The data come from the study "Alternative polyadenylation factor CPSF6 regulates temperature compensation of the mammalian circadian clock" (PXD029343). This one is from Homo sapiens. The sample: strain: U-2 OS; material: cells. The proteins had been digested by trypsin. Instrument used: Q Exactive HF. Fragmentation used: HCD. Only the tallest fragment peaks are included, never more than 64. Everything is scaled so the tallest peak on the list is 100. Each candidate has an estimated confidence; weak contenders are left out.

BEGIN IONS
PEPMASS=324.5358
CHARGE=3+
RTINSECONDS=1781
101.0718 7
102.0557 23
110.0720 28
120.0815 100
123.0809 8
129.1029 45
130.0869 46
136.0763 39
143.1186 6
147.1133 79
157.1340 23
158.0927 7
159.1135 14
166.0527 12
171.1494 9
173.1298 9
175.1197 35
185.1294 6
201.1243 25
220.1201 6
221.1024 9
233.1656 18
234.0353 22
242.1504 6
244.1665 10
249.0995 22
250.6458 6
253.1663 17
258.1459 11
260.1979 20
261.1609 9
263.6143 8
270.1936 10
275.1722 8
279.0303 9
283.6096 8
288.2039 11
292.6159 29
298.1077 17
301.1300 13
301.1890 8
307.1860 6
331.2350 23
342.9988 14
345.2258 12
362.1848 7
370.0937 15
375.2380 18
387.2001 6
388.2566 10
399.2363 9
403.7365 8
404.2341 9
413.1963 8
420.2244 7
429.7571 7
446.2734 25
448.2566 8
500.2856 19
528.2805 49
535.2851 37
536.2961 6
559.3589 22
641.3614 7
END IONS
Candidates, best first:
  LREELAIK [0.99]
Mods: none; Elemental formula: C43H78N12O13; Calculated monoisotopic mass: 970.5811 Da; Precursor mass error: +4.6 ppm; Share of listed intensity explained: 31%; Bonds covered: 7 of 7; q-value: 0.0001; From protein: Golgin subfamily A member 3 (GOLGA3, Q08378); Protein positions: 813-820; Protein's organism: Homo sapiens; Observed mass: 970.586 Da
Fragment ions:
Imm-E 102.0557
y1-H2O 129.1029
y1-NH3 130.0869
y1 147.1133
b2-NH3 253.1663
y2 260.1979
b2 270.1936
y3 331.2350
b3 399.2363
y7^2 429.7571
a4 500.2856
b4 528.2805
b5 641.3614